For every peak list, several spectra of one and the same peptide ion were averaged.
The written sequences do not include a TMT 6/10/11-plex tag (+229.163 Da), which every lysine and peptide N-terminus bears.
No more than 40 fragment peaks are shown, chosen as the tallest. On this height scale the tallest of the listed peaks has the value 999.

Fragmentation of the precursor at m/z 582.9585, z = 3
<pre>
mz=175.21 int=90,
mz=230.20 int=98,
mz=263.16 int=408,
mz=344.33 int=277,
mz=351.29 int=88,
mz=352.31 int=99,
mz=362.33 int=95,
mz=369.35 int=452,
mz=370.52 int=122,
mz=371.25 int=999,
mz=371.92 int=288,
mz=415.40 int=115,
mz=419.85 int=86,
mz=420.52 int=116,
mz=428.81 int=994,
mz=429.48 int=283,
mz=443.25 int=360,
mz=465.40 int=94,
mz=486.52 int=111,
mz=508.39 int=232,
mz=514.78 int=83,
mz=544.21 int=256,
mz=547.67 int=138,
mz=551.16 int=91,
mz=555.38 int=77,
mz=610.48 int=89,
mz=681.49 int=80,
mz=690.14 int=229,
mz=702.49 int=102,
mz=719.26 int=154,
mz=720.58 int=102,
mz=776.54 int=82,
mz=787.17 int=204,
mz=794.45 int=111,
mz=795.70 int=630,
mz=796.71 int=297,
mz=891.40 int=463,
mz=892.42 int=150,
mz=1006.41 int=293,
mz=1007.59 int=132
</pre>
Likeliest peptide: NVEFGDDSERPPR (prob. 0.99)
PTMs: only the fixed ones; Formula: C71[13C]4H116N21[15N]O26; Theoretical neutral mass: 1745.8536 Da; Explained intensity: 71%; Bonds covered: 10 of 12; Residues whose order the peaks leave open: E3-F4
What each peak is:
371.25	y6^2
428.81	y7^2
891.40	b6
369.35	y3
263.16	y4^2
443.25	b2
1006.41	b7
344.33	b1
544.21	a3
690.14	b10^2
787.17	b12^2
719.26	b4
892.42	b6 M+1
547.67	b8^2
1007.59	b7 M+1
370.52	y3 M+1
415.40	a2
486.52	y8^2
702.49	y12^2
362.33	y6-18^2
175.21	y1
419.85	y7-18^2
514.78	y9^2
776.54	b5
555.38	b3-17

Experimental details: The sample originates from Zea mays. Fragmentation was carried out by CID. Fragment masses are of low resolution, good to about 0.5 m/z.